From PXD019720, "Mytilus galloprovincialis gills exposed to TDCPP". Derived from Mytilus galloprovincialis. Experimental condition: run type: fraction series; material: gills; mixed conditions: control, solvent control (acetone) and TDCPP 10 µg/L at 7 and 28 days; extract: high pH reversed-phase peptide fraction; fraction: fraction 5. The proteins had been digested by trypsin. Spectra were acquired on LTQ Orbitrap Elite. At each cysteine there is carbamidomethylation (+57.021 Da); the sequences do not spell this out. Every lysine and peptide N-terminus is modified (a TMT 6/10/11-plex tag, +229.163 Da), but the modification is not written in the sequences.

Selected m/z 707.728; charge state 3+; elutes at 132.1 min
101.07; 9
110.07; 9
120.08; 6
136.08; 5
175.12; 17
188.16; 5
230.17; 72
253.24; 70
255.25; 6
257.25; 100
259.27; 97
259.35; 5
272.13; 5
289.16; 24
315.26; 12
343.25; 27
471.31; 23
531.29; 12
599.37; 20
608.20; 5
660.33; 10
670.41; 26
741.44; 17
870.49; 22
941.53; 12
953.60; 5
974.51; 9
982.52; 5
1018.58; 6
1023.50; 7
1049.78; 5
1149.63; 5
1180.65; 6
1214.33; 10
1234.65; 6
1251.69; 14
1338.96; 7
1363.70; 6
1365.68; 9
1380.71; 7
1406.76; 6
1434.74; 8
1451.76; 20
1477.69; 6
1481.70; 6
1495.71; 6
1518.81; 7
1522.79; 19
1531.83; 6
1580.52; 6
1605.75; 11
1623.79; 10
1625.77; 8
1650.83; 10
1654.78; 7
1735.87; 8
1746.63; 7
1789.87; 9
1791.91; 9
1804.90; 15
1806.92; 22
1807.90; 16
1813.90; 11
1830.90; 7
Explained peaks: 175.12 -> y1 +R; 289.16 -> y2 +N; 531.29 -> y4 +LE; 660.33 -> y5 +E; 1180.65 -> y7 +YK; 1251.69 -> y8 +A; 1380.71 -> y9 +E; 1451.76 -> y10 +A; 1522.79 -> y11 +A; 343.25 -> b1 +L; 471.31 -> b2 +Q; 599.37 -> b3 +Q; 670.41 -> b4 +A; 741.44 -> b5 +A; 870.49 -> b6 +E; 941.53 -> b7 +A; 272.13 -> y2-NH3; 1234.65 -> y8-NH3; 1363.70 -> y9-NH3; 1434.74 -> y10-NH3; 315.26 -> a1; 101.07 -> Imm-Q; 136.08 -> Imm-Y; 230.17 -> whole tag
Peptide matches:
  LQQAAEAYKELENR (0.99)
Modifications: only the fixed ones; Molecular formula: C87[13C]8H155N23[15N]2O29; Calculated mass: 2120.1632 Da; Share of listed intensity explained: 42%; Bonds covered: 11 of 13; Residues whose order the peaks leave open: Y8-K9, L11-E12